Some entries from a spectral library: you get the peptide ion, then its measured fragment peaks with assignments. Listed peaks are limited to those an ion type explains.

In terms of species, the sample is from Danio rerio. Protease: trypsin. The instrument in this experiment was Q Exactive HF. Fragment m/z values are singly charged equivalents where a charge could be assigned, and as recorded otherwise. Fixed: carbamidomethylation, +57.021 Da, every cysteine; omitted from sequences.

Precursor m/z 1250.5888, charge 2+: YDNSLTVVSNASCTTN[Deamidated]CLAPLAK
218.15 = 11 "y2"
282.18 = 7 "internal-LAP"
315.17 = 4 "internal-NSL"
393.14 = 6 "b3"
428.29 = 82 "y4"
462.16 = 7 "b4-H2O"
480.17 = 5 "b4"
499.32 = 23 "y5"
565.26 = 5 "a5"
575.25 = 5 "b5-H2O"
593.26 = 4 "b5"
612.40 = 10 "y6"
676.29 = 7 "b6-H2O"
677.28 = 4 "b6-NH3"
694.31 = 5 "b6"
772.44 = 46 "y7"
775.36 = 19 "b7-H2O"
874.43 = 4 "b8-H2O"
875.42 = 5 "b8-NH3"
887.47 = 22 "y8"
988.50 = 10 "y9"
1089.56 = 12 "y10"
1164.54 = 7 "b11"
1232.58 = 8 "y11-NH3"
1336.62 = 35 "y12"
1407.65 = 21 "y13"
1521.71 = 28 "y14"
1590.70 = 10 "y15-H2O"
1608.74 = 100 "y15"
1707.81 = 60 "y16"
1806.88 = 11 "y17"
1907.93 = 12 "y18"
Match probability: 0.99